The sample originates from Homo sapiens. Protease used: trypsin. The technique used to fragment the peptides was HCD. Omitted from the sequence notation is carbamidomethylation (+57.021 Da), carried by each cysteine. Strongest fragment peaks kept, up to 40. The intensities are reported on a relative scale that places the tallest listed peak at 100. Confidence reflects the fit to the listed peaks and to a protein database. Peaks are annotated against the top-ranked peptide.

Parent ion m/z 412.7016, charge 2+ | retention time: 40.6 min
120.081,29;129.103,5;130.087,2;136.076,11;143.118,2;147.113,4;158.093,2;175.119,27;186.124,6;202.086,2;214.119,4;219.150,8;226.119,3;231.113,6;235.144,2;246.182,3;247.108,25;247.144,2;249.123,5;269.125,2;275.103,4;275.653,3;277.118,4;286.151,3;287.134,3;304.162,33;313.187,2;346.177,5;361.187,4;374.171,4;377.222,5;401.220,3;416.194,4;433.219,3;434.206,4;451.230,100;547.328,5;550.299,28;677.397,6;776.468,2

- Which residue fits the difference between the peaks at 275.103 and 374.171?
  For a gap of 99.068, the match is valine (V), with residue mass 99.068.

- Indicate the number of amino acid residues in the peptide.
  6 residues.

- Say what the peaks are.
  y1	175.12
y2	304.16
y3	451.23
y4	550.30
y4++	275.65
b2	275.10
b3	374.17
y1-NH3	158.09
y2-H2O	286.15
y2-NH3	287.13
y3-H2O	433.22
y3-NH3	434.21
a2	247.11
a3	346.18
int VF-CO	219.15
int VF	247.14
int FE-CO	249.12
int FE	277.12
immonium F	120.08
immonium Y	136.08

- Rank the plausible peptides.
  (pyro)-QYVFER
Assignment confidence: fairly high, 95%

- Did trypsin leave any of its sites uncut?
  It has none.

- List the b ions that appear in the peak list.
  b2 and b3.